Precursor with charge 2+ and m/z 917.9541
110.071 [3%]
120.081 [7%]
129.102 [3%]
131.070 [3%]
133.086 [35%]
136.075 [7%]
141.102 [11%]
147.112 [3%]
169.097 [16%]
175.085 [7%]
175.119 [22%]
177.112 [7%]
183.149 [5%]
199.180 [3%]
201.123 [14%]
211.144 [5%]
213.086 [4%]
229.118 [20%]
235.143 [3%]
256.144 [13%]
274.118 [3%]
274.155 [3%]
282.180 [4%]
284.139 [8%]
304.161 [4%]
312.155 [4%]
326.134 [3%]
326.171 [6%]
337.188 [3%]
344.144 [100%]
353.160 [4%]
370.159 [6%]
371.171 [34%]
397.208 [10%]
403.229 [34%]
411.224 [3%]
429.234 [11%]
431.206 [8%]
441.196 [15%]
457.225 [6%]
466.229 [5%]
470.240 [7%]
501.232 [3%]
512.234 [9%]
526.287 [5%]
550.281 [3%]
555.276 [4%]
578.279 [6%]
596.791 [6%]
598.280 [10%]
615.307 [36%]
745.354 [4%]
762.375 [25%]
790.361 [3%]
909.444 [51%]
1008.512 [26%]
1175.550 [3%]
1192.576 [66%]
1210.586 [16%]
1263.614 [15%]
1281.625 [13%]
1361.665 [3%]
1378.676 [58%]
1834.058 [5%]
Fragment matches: y1 +R (175.119) | y2 +E (304.161) | y3 +V (403.229) | y5 +PD (615.307) | y6 +F (762.375) | y7 +F (909.444) | y8 +V (1008.512) | y9 +W[Oxidation] (1210.586) | y10 +A (1281.625) | y11 +P (1378.676) | b2 +LD (229.118) | b3 +D (344.144) | b4 +L (457.225) | y4-NH3 (501.232) | y5-NH3 (598.280) | y6-NH3 (745.354) | y9-H2O (1192.576) | y9-H2O²⁺ (596.791) | y10-H2O (1263.614) | b3-H2O (326.134) | a2 (201.123) | a4 (429.234) | internal-PA-CO (141.102) | internal-PA (169.097) | internal-LP-CO (183.149) | internal-LP (211.144) | internal-PD (213.086) | internal-AW[Oxidation] (274.118) | internal-LPA (282.180) | internal-PDV (312.155) | internal-DLP (326.171) | internal-PAW[Oxidation] (371.171) | internal-DLPA (397.208) | internal-DDLP (441.196) | internal-PAW[Oxidation]V (470.240) | immonium F (120.081)
Putative peptide: LDDLPAW[Oxidation]VFFPDVER (high, 90%)
Modifications: oxidation on W7; Formula: C87H123N19O25; Calculated mass: 1833.8938 Da; Precursor error: -0.1 ppm; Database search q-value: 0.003; Order taken from the database: L1-D2, P11-D12

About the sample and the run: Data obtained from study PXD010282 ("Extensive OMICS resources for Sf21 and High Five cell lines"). The study's record names Spodoptera frugiperda and Trichoplusia ni. The sample was digested using trypsin. Fragments with a clear isotope pattern were recalculated as singly charged ions.